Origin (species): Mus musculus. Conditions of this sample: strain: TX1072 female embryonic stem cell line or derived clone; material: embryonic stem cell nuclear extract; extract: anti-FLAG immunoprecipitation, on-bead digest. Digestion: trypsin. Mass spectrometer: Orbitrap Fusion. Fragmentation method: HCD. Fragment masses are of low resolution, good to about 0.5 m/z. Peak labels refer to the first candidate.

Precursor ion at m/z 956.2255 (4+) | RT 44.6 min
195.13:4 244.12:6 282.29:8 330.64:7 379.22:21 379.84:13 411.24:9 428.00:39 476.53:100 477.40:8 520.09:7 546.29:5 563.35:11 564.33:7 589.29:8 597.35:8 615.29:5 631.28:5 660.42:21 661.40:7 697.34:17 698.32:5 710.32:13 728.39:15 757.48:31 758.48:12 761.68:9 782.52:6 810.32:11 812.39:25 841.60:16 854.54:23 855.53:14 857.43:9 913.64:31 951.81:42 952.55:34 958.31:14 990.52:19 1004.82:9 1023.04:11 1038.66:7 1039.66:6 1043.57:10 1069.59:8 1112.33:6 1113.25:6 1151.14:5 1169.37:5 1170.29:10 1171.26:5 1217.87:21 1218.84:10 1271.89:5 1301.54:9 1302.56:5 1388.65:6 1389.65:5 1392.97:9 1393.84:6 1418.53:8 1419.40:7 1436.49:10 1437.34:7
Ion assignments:
m/z 244.12: b3
m/z 282.29: y5 2+
m/z 330.64: y6 2+
m/z 379.22: y7 2+
m/z 428.00: y8 2+
m/z 476.53: y9 2+
m/z 546.29: y5-NH3
m/z 563.35: y5
m/z 597.35: b7-H2O
m/z 615.29: b7
m/z 660.42: y6
m/z 661.40: y6 M+1
m/z 697.34: y14 2+
m/z 710.32: b8-H2O
m/z 728.39: b8
m/z 757.48: y7
m/z 758.48: y7 M+1
m/z 761.68: y15 2+
m/z 812.39: y23 3+
m/z 854.54: y8
m/z 855.53: y8 M+1
m/z 857.43: b9
m/z 952.55: b10-H2O
m/z 990.52: b29 3+
m/z 1038.66: y10
m/z 1112.33: y21 2+
m/z 1169.37: y22 2+
m/z 1170.29: y33 3+
m/z 1217.87: y23 2+
m/z 1271.89: b24 2+
m/z 1301.54: b13
m/z 1302.56: b13 M+1
m/z 1388.65: b14
m/z 1389.65: b14 M+1
m/z 1392.97: b27 2+
m/z 1436.49: b28 2+
Proposed peptide: GDAAGDKLELSEDSPNSEQELDKIGGKSPPPPPPPPR, near certain
Theoretical neutral mass: 3820.8755 Da | Precursor error: -0.7 ppm | Backbone bonds with an ion: 18 of 36 | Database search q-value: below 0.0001 | Measured neutral mass: 3820.873 Da | Residues whose order the peaks leave open: G1-A3, G5-K7, L10-D13, S17-D22, G25-K27, P33-R37